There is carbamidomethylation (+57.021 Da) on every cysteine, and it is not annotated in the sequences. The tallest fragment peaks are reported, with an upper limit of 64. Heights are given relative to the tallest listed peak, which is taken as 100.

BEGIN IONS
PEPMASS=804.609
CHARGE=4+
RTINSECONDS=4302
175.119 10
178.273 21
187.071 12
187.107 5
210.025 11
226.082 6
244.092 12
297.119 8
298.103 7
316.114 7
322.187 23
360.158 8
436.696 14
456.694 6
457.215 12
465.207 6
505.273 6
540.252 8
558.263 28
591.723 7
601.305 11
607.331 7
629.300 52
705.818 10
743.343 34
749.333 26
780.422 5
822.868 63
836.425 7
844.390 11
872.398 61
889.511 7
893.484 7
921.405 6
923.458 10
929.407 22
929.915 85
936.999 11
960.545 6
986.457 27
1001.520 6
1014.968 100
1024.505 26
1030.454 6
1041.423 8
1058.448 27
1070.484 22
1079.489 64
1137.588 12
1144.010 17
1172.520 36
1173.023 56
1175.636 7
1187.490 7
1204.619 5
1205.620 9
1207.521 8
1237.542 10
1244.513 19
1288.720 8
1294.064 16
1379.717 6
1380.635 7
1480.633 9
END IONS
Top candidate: REGNTANEGEEGLDVFSWTEEEEREFR (99%)
Elemental formula: C135H199N39O53; Intensity explained: 75%; Organism: Saccharomyces cerevisiae; Observed mass: 3214.407 Da
Ions assigned: {"175.119": "y1+", "187.071": "int EG", "226.082": "int NE-H2O", "244.092": "int NE", "298.103": "int EGE-H2O", "316.114": "int EGE", "322.187": "y2+", "436.696": "b8++", "456.694": "b9-NH3++", "457.215": "b4+", "465.207": "b9++", "540.252": "b5-H2O+", "558.263": "b5+", "601.305": "a6+", "607.331": "y4+", "629.300": "b6+", "705.818": "y10++", "743.343": "b7+", "749.333": "y11++", "822.868": "y12++", "921.405": "y14-NH3++", "929.407": "b9+", "929.915": "y14++", "986.457": "y15++", "1014.968": "y16++", "1030.454": "a10+", "1041.423": "b10-NH3+", "1058.448": "b10+", "1070.484": "y17-H2O++", "1079.489": "y17++", "1144.010": "y18++", "1172.520": "y19++", "1173.023": "y19++ 13C", "1187.490": "b11+", "1207.521": "y9-NH3+", "1244.513": "b12+", "1294.064": "y21++", "1480.633": "y11-NH3+"}

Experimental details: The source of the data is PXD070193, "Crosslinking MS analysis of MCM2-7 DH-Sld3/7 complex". This one is from Saccharomyces cerevisiae. Sample details: run type: fraction series; material: purified MCM2-7 double hexamer-Sld3/Sld7 protein complex; treatment: BS3 crosslinking; dose: 5 mM BS3; extract: tryptic peptides, size exclusion enriched crosslinked peptides; fraction: SEC fraction 10. Proteolysis was carried out with trypsin. What were the spectra measured on? Orbitrap Fusion Lumos.